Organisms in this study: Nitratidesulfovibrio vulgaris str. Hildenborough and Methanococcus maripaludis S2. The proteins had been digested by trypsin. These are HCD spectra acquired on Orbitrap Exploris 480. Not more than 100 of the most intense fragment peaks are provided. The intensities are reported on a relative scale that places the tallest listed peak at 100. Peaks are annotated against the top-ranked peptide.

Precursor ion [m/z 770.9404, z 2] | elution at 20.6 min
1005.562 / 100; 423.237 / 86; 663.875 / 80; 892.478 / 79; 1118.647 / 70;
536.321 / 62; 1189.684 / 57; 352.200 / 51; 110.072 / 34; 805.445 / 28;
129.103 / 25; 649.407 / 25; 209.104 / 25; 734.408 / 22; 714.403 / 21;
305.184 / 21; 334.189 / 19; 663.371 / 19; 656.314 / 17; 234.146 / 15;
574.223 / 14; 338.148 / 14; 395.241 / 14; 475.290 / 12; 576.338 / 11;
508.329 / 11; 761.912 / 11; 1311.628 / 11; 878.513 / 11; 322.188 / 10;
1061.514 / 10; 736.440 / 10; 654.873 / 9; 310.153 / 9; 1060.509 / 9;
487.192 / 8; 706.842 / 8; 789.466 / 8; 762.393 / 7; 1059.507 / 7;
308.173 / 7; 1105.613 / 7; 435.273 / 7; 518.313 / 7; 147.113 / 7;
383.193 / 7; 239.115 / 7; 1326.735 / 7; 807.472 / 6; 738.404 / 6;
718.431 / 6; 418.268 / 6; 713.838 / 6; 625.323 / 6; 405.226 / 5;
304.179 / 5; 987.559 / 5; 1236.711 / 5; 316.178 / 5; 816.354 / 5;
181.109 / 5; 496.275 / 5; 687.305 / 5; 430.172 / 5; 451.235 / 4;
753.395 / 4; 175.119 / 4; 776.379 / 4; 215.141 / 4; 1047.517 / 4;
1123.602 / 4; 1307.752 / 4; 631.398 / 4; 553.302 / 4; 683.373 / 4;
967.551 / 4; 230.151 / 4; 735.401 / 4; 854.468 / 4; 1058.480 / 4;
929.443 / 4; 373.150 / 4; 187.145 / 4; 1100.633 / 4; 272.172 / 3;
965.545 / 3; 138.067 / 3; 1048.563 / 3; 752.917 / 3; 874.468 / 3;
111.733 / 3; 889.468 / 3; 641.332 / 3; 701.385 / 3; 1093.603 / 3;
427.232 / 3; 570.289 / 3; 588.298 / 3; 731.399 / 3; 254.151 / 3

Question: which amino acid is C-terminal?
Lysine [K].

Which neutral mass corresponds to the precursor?
1539.866 Da, calculated as (m/z − 1.00728) × 2.

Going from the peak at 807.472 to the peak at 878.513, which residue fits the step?
A difference of 71.041 is observed; it matches alanine (A), residue mass 71.037.

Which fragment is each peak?
y1 +K 147.113, y2 +S 234.146, y3 +A 305.184, y4 +I 418.268, y5 +G 475.290, y6 +T 576.338, y7 +S 663.371, y8 +A 734.408, y9 +A 805.445, y10 +S 892.478, y11 +L 1005.562, y12 +I 1118.647, y13 +A 1189.684, y14 +H 1326.735, y14++ 663.875, y15++ +T 714.403, b2 +IT 215.141, b3 +H 352.200, b4 +A 423.237, b5 +I 536.321, b6 +L 649.407, b7 +S 736.440, b8 +A 807.472, b9 +A 878.513, b10 +S 965.545, b13 +TGI 1236.711, y1-H2O 129.103, y10-H2O 874.468, y11-H2O 987.559, y12-H2O 1100.633, y14-H2O++ 654.873, b3-H2O 334.189, b4-H2O 405.226, b5-H2O 518.313, b6-H2O 631.398, b7-H2O 718.431, b8-H2O 789.466, b12-H2O 1105.613, b12-H2O++ 553.302, a2 187.145, a4 395.241, a5 508.329, int(HA-CO) 181.109, int(HA) 209.104, int(TH) 239.115, int(THA) 310.153, int(HAI) 322.188, int(HAIL) 435.273, Imm-H 110.072

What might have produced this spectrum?
1. ITHAILSAASTGIASK | 99%